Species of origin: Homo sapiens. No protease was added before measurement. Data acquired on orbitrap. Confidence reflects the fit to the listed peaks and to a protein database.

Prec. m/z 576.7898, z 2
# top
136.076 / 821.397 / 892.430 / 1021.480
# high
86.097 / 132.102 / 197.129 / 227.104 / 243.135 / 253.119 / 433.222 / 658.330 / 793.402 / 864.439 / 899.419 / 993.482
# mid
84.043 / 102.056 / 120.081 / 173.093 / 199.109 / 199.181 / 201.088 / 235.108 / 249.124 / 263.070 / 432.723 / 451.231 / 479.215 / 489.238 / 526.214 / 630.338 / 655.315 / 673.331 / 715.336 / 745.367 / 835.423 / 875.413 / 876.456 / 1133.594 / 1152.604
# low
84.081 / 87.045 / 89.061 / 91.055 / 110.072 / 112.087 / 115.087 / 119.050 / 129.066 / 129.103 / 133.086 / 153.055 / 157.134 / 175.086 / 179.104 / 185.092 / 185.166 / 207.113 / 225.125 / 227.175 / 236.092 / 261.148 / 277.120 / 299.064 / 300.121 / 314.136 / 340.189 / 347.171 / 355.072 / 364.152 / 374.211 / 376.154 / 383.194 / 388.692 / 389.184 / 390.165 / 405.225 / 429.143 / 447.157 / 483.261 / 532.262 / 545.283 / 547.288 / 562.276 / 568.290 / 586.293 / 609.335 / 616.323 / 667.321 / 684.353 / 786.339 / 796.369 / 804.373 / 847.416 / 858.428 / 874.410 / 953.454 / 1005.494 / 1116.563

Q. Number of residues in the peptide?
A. Residue count: 9.

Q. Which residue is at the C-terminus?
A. Leucine or isoleucine, L/I.

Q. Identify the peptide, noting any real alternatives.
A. FERPQYAEI
Reliability: confident, 99%
Other contenders: none close

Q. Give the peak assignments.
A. 132.10 = y1, 261.15 = y2, 876.46 = y7, 1005.49 = y8, 277.12 = b2, 433.22 = b3, 658.33 = b5, 821.40 = b6, 892.43 = b7, 1021.48 = b8, 243.14 = y2-H2O, 804.37 = b6-NH3, 874.41 = b7-H2O, 875.41 = b7-NH3, 249.12 = a2, 405.23 = a3, 630.34 = a5, 793.40 = a6, 864.44 = a7, 993.48 = a8, 173.09 = internal AE-CO, 201.09 = internal AE, 207.11 = internal YA-CO, 235.11 = internal YA, 364.15 = internal YAE, 389.18 = internal PQY, 545.28 = internal RPQY, 84.04 = immonium E-H2O, 86.10 = immonium L/I, 102.06 = immonium E, 112.09 = immonium R-NH3, 120.08 = immonium F, 136.08 = immonium Y

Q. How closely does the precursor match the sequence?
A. The error is +3.4 ppm relative to the theoretical m/z of 576.7878.

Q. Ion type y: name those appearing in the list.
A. y1, y2, y7 and y8.

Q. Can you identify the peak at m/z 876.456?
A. For m/z 876.456, the assignment is y7: the last 7 residues (RPQYAEI), charge 1+.

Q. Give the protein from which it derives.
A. Mortality factor 4-like protein 1 (MORF4L1, Q9UBU8), residues 276 to 284 (not unique: other genes encoding it, 1).